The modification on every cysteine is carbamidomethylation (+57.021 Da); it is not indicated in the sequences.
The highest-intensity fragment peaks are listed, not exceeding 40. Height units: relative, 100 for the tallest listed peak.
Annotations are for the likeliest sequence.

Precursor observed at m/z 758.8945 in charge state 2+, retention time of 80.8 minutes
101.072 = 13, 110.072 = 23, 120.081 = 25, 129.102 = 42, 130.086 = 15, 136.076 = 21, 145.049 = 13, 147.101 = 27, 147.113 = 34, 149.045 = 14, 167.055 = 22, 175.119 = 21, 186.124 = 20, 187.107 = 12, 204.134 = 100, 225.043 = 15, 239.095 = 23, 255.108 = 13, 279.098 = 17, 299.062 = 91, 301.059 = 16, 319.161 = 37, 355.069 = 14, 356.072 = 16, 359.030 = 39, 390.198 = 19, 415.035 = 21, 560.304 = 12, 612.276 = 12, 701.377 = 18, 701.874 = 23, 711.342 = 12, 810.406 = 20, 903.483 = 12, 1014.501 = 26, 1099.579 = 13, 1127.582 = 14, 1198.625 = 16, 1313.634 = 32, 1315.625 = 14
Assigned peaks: y2 (204.13) | y1-H2O (129.10) | y3 (319.16) | y1 (147.11) | b9 (1014.50) | immonium F (120.08) | y13^2 iso1 (701.87) | y2-H2O (186.12) | b7 (810.41) | y4 (390.20) | y13^2 (701.38) | b11 (1198.63) | y1-NH3 (130.09) | b10 (1127.58) | b2-NH3 (255.11) | y6 (560.30) | y2-NH3 (187.11) | b5 (612.28) | b6 (711.34)
Assignment: DRPNEVVFGLADGK (secure, 99%)
Calculated monoisotopic mass: 1515.7682 Da; Backbone bonds with an ion: 10 of 13; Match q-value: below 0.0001; Protein: Intraflagellar transport protein 172 (IFT172, Q5DM57); Protein positions: 124-137; Organism: Chlamydomonas reinhardtii; Observed mass: 1515.774 Da; Order not shown by the fragments: R2-E5

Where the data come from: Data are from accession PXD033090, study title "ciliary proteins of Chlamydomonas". Sample: Chlamydomonas reinhardtii. Recorded for this sample: strain: 21gr (CC-1690, mt+); genotype: wild type; material: cilia. The proteins underwent trypsin digestion. How were the spectra acquired? On Q Exactive HF, using HCD.